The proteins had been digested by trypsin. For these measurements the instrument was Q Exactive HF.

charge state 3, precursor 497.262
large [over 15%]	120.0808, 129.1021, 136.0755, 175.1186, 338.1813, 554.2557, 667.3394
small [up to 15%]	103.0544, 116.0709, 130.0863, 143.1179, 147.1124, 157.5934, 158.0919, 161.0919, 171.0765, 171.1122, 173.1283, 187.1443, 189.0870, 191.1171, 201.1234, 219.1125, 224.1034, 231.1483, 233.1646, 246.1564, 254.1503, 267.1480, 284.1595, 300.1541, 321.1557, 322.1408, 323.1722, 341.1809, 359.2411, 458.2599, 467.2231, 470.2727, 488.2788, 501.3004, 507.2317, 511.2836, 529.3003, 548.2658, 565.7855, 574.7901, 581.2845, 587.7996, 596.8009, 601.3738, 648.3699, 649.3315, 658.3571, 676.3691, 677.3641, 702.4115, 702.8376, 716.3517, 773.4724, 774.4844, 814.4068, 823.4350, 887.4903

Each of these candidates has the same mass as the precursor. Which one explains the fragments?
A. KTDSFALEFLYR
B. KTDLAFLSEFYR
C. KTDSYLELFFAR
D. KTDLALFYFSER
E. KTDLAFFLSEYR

The peptide is KTDLAFFLSEYR (E). Looking at matched b and y ions, we get 2 for A, 6 for B, 2 for C, 3 for D and 10 for E.

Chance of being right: 0.99
Assignments: 175.1186 (y1) | 338.1813 (y2) | 467.2231 (y3) | 554.2557 (y4) | 667.3394 (y5) | 814.4068 (y6) | 458.2599 (b4) | 529.3003 (b5) | 676.3691 (b6) | 823.4350 (b7) | 158.0919 (y1-NH3) | 321.1557 (y2-NH3) | 649.3315 (y5-H2O) | 511.2836 (b5-H2O) | 658.3571 (b6-H2O) | 501.3004 (a5) | 648.3699 (a6) | 173.1283 (int(LS-CO)) | 191.1171 (int(AF-CO)) | 201.1234 (int(LS)) | 219.1125 (int(AF)) | 300.1541 (int(DLA)) | 120.0808 (imm. F) | 136.0755 (imm. Y)